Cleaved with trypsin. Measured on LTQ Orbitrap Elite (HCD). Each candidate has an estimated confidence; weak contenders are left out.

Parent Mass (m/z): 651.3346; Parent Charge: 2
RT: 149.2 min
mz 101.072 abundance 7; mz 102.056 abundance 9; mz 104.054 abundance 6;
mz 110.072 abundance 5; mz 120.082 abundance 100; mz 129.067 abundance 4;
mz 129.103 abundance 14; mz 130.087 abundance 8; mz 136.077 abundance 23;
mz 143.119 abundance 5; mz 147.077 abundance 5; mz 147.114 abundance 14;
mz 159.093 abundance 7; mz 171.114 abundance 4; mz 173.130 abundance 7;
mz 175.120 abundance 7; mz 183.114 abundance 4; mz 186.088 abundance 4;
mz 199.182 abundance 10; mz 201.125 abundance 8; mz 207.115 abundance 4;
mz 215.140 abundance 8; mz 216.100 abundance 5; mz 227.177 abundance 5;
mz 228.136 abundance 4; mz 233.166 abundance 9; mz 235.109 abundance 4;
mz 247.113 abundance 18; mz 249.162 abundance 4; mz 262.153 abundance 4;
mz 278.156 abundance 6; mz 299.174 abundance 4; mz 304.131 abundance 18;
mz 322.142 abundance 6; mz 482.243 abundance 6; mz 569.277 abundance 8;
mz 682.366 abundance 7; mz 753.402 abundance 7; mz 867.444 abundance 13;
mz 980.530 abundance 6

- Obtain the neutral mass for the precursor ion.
  Taking the proton mass 1.00728 off the m/z and then multiplying by 2 gives 1300.655 Da.

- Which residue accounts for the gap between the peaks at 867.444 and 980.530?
  Subtraction gives 113.086, which matches the residue mass of leucine or isoleucine (L/I) (113.084).

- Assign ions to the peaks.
  147.114 [y1 +K]; 278.156 [y2 +M]; 482.243 [y4 +GF]; 569.277 [y5 +S]; 682.366 [y6 +L]; 753.402 [y7 +A]; 867.444 [y8 +N]; 980.530 [y9 +L]; 322.142 [b3 +SSF]; 129.103 [y1-H2O]; 130.087 [y1-NH3]; 304.131 [b3-H2O]; 147.077 [a2]; 173.130 [internal-LS-CO]; 183.114 [internal-LS-H2O]; 186.088 [internal-NA]; 201.125 [internal-LS]; 207.115 [internal-SF-CO]; 228.136 [internal-LN]; 235.109 [internal-SF]; 299.174 [internal-LNA]; 104.054 [immonium M]; 120.082 [immonium F]

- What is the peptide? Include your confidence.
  {"SSFLNALSGFMK": 0.99}

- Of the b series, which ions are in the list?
  b3.

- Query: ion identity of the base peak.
  The ion immonium F accounts for m/z 120.082: the immonium ion of phenylalanine.